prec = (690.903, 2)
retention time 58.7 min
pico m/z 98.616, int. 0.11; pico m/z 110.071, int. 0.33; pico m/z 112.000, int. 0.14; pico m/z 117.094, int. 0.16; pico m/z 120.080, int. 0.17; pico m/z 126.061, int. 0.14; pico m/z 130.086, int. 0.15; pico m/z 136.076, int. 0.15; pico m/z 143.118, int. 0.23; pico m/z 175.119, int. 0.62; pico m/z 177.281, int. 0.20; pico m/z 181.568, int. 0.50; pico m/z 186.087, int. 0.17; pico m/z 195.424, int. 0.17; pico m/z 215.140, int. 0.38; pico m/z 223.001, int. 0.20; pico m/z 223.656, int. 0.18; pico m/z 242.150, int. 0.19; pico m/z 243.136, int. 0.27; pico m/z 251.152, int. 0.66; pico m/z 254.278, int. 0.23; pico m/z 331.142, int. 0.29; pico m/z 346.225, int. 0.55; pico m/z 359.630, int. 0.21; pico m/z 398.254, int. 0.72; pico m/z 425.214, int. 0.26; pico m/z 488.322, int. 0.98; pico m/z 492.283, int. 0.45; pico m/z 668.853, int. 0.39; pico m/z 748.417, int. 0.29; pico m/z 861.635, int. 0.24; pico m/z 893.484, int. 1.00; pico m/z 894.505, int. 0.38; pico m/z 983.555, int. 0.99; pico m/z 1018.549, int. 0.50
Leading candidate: LQRPPSVDSIIR
Assignment confidence: high, 90%
Modified residues: none; Elemental formula: C60H105N19O18; Monoisotopic mass: 1379.7885 Da; Bonds covered: 4 of 11; Source protein: Centrosome and spindle pole-associated protein 1 (CSPP1, Q1MSJ5); Position in protein: 896-907; Measured neutral mass: 1379.791 Da; Residues the ladder does not order: L1-Q2, P4-D8, S9-I11
Peak identities: y1 = 175.12 | y4 = 488.32 | y9 = 983.56 | y9++ = 492.28 | b2 = 242.15 | b3 = 398.25 | b8 = 893.48

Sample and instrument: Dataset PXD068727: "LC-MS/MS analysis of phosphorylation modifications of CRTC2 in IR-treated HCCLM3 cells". Sample origin: Homo sapiens. The sample: strain: HCCLM3; material: cells; treatment: ionizing irradiation; extract: CRTC2 pull-down, tryptic digest. The digestion used trypsin. Acquisition: HCD on Orbitrap Eclipse.